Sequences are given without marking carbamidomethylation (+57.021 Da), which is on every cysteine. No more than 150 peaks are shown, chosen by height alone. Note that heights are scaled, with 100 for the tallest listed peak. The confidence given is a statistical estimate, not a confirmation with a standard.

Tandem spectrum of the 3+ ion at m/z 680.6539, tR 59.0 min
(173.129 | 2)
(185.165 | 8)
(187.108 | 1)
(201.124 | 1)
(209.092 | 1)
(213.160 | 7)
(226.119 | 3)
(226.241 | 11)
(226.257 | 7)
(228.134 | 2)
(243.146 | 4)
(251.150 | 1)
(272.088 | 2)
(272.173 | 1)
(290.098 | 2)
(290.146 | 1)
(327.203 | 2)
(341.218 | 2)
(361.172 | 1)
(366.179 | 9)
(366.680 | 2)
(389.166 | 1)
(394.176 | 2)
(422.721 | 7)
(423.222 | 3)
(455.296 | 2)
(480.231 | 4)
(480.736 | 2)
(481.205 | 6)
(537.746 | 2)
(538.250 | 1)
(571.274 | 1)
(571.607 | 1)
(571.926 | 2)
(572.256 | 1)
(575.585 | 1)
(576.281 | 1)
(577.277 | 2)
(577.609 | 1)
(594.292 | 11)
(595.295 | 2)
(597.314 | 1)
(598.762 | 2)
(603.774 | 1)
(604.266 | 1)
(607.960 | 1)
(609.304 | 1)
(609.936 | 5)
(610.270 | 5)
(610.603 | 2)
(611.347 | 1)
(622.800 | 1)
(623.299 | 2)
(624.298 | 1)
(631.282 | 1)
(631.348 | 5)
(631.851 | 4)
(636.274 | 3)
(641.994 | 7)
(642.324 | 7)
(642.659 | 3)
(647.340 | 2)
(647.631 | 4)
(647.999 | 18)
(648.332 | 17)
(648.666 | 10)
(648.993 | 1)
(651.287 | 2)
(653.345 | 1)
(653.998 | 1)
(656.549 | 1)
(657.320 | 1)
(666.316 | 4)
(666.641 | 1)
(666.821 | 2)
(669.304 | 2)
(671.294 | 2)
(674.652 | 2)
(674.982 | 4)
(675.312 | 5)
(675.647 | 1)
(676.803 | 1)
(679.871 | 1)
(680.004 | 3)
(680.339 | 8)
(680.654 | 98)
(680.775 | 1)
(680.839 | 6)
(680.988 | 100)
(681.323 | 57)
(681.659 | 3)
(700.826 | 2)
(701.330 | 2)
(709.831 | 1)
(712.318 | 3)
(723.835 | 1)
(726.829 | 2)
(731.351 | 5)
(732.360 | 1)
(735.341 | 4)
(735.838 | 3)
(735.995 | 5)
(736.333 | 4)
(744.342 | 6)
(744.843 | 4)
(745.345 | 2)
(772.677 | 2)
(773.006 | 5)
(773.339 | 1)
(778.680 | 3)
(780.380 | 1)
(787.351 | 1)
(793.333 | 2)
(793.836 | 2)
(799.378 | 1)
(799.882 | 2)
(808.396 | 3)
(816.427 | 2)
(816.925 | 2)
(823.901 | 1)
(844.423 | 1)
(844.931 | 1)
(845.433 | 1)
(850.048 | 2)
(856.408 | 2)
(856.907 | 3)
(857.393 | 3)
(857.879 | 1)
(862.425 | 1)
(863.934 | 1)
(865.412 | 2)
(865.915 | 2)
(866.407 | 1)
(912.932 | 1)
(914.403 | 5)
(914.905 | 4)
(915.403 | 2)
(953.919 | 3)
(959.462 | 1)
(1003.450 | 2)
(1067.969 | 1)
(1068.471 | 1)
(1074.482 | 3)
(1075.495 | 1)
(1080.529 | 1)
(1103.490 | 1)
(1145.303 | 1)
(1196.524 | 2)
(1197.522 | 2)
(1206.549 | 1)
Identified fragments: internal LS-CO at 173.129, a2 at 185.165, internal LS at 201.124, b2 at 213.160, internal LN at 228.134, internal NK at 243.146, internal LH at 251.150, b3 at 327.203, y6++ at 366.179, y6++ isotope at 366.680, y3 at 394.176, y7++ at 422.721, y7++ isotope at 423.222, b4 at 455.296, y8++ at 480.231, y8++ isotope at 480.736, y4 at 481.205, y9++ at 537.746, y9++ isotope at 538.250, y15+++ at 571.926, y15+++ isotope at 572.256, y5-H2O at 576.281, y5 at 594.292, y5 isotope at 595.295, b11++ at 598.762, y16+++ at 609.936, y16+++ isotope at 610.270, y16+++ 2nd isotope at 610.603, b6-H3PO4 at 611.347, y11++ at 622.800, y11++ isotope at 623.299, y17+++ at 647.631, parent-H3PO4+++ at 647.999, parent-H3PO4+++ isotope at 648.332, parent-H3PO4+++ 2nd isotope at 648.666, y12-H2O++ at 657.320, y12++ at 666.316, y12++ isotope at 666.821, parent-H2O+++ at 674.652, parent-NH3+++ at 674.982, parent-NH3+++ isotope at 675.312, parent-NH3+++ 2nd isotope at 675.647, parent+++ at 680.654, parent+++ isotope at 680.988, parent+++ 2nd isotope at 681.323, parent+++ 3rd isotope at 681.659, y13-H3PO4++ at 700.826, y13-H3PO4++ isotope at 701.330, b13++ at 723.835, y6 at 731.351, y6 isotope at 732.360, y14-H3PO4++ at 744.342, y14-H3PO4++ isotope at 744.843, y14-H3PO4++ 2nd isotope at 745.345, b14++ at 780.380, y14++ at 793.333, y14++ isotope at 793.836, y15-H3PO4++ at 808.396, b15++ at 823.901, y7 at 844.423, y7 isotope at 845.433, y16-H3PO4++ at 865.412, y16-H3PO4++ isotope at 865.915, y16++ at 914.403, y16++ isotope at 914.905, y16++ 2nd isotope at 915.403, y8 at 959.462, y9 at 1074.482, y9 isotope at 1075.495, b11 at 1196.524, b11 isotope at 1197.522
Matches:
* VLNKSS(ph)SGLDDLHLSSCK [0.75]
* VLNKS(ph)SSGLDDLHLSSCK [0.15]
* VLNKSSS(ph)GLDDLHLSSCK [0.10]
Same sequence; the site is what is uncertain.
Protein match: Probable serine/threonine-protein kinase PBL1 (PBL1, Q8H186)
Residues: 9-26
Precursor neutral mass: 2038.940 Da

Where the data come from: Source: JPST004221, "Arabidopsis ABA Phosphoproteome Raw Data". The biological source of the sample is Arabidopsis thaliana. Experimental condition: strain: Col-0; genotype: wild type; material: root; treatment: abscisic acid (ABA); dose: 50 µM; time: 0 min; extract: phosphopeptide enrichment (HAMMOC). Digestion: trypsin. Mass spectrometer Q Exactive, fragmentation HCD.